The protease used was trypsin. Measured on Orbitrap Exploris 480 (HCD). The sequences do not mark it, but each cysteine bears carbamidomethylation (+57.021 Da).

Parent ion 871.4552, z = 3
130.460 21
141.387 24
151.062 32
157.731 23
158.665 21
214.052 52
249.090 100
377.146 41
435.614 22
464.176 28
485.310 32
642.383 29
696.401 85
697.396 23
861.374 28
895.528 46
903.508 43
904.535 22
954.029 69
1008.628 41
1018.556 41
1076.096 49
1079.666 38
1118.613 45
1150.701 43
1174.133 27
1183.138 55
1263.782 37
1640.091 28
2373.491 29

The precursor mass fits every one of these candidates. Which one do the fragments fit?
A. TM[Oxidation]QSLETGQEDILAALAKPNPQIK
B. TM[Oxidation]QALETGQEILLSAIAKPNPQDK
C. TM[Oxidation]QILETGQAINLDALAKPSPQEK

TM[Oxidation]QSLETGQEDILAALAKPNPQIK, candidate A.

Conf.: 99%
Interpreted peaks: b2 (249.09), b3 (377.15), b4 (464.18), y4 (485.31), y6 (696.40), y8 (895.53), y17^2+ (903.51), y18^2+ (954.03), y9 (1008.63), y19^2+ (1018.56), y10 (1079.67), y21^2+ (1118.61), y11 (1150.70), y22-NH3^2+ (1174.13), y12 (1263.78)